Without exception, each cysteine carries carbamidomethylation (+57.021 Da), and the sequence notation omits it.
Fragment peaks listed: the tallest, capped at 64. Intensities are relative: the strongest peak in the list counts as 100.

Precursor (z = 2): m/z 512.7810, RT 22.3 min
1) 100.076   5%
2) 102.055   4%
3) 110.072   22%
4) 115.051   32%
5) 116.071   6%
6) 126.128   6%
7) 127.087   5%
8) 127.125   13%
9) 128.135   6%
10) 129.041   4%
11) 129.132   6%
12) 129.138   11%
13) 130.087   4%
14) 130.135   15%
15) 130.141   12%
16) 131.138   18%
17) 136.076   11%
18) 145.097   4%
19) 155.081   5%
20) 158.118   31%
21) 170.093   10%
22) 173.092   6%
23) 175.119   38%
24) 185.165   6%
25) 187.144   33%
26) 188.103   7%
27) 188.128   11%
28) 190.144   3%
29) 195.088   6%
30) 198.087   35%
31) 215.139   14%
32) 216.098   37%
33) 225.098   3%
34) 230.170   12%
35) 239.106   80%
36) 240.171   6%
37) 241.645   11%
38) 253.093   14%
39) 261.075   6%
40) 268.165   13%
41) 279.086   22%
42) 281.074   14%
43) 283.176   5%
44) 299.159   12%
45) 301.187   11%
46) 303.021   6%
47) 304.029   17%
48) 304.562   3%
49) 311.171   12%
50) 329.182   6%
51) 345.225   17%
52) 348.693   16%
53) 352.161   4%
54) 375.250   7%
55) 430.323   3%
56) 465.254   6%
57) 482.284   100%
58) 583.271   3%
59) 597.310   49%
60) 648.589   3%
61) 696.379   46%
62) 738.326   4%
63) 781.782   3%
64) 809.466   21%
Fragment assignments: 175.119 [y1 +R] | 345.225 [y3 +GI] | 482.284 [y4 +H] | 241.645 [y4^2] | 597.310 [y5 +D] | 299.159 [y5^2] | 696.379 [y6 +V] | 348.693 [y6^2] | 809.466 [y7 +L] | 115.051 [b1 +[Carbamyl]-A] | 216.098 [b2 +T] | 329.182 [b3 +L] | 465.254 [y4-NH3] | 198.087 [b2-H2O] | 311.171 [b3-H2O] | 188.103 [a2] | 301.187 [a3] | 187.144 [int. TL-CO] | 195.088 [int. HG] | 215.139 [int. TL] | 225.098 [int. DH-CO] | 253.093 [int. DH] | 352.161 [int. VDH] | 110.072 [H immonium]
Putative peptide: [Carbamyl]-ATLVDHGIR
Reliability: 99%
Next best: none
Theoretical neutral mass: 1023.5461 Da
Protein: Acetyl-CoA carboxylase 1 (ACACA, Q13085)
Protein's organism: Homo sapiens
Stretches of unproven order: G7-I8

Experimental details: The sample was prepared from Homo sapiens. The sample: strain: U1810; material: lung cancer cell line cells; time: 32 h after transfection; method: TMT-10plex, HiRIEF, Q Exactive. The proteins had been digested by trypsin. Fragmentation was done with HCD.